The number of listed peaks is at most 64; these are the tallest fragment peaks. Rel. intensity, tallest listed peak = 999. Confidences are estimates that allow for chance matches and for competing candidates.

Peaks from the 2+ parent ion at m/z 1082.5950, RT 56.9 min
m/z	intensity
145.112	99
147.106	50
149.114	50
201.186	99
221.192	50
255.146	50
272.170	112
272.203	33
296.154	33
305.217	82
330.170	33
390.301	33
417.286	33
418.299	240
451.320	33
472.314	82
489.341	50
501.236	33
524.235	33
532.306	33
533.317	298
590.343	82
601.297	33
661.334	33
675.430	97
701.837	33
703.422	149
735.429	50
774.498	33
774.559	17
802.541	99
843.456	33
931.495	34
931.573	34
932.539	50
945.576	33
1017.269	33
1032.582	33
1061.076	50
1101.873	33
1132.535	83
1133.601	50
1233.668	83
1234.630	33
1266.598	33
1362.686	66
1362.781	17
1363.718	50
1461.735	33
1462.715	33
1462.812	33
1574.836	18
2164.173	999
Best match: (itraq8)-LDGLVETPTGYIESLPR
Reliability: high, 99%
Chemical formula: C90[13C]7H158N23[15N]O31 | Theoretical neutral mass: 2163.1730 Da | Share of listed intensity explained: 57% | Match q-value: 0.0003
Fragment annotation:
272.170: y2
1233.668: y11
1362.686: y12
1461.735: y13
1574.836: y14
418.299: b1
533.317: b2
590.343: b3
703.422: b4
1032.582: b7
255.146: y2-NH3
390.301: a1
675.430: a4
2164.173: precursor

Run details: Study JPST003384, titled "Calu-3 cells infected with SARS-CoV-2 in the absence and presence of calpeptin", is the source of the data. In terms of species, the sample is from Homo sapiens. Sample conditions: strain: Calu-3; material: cells. The digest was prepared with trypsin. Measurements were performed with TripleTOF 5600 as the instrument.